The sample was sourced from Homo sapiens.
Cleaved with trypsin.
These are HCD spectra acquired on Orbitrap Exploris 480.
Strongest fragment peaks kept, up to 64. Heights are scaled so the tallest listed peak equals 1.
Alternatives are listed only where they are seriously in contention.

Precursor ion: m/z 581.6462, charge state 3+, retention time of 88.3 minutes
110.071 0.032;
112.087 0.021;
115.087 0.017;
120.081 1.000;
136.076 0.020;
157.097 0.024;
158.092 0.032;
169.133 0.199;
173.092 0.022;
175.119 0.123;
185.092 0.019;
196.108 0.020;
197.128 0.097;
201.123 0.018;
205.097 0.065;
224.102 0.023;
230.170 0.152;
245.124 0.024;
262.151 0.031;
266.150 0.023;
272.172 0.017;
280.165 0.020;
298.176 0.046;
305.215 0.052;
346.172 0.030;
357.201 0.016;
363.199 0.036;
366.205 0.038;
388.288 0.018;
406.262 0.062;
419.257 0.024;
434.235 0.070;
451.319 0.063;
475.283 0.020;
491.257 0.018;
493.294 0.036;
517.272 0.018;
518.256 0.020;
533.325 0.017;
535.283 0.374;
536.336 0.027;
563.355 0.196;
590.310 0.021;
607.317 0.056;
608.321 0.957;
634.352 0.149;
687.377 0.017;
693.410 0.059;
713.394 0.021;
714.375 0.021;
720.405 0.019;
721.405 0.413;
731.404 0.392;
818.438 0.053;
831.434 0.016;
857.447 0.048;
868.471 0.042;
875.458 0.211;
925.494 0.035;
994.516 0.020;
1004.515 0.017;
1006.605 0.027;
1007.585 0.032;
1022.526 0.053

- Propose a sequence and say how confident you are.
  1) [TMTpro]-TSDIFGSPVTATSR (99%)

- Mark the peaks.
  175.12	y(1)
262.15	y(2)
363.20	y(3)
434.24	y(4)
535.28	y(5)
634.35	y(6)
731.40	y(7)
366.21	y(7)(2+)
818.44	y(8)
875.46	y(9)
1022.53	y(10)
406.26	b(1)
493.29	b(2)
608.32	b(3)
721.41	b(4)
868.47	b(5)
925.49	b(6)
158.09	y(1)-17
245.12	y(2)-17
346.17	y(3)-17
517.27	y(5)-18
518.26	y(5)-17
713.39	y(7)-18
714.38	y(7)-17
357.20	y(7)-18(2+)
857.45	y(9)-18
1004.52	y(10)-18
475.28	b(2)-18
590.31	b(3)-18
994.52	b(7)-18
693.41	a(4)
157.10	SP-28 internal
169.13	PV-28 internal
173.09	TA internal
185.09	SP internal
197.13	PV internal
201.12	VT internal
205.10	FG internal
280.17	PVT-18 internal
298.18	PVT internal
112.09	imm. R-17
120.08	imm. F
305.22	whole tag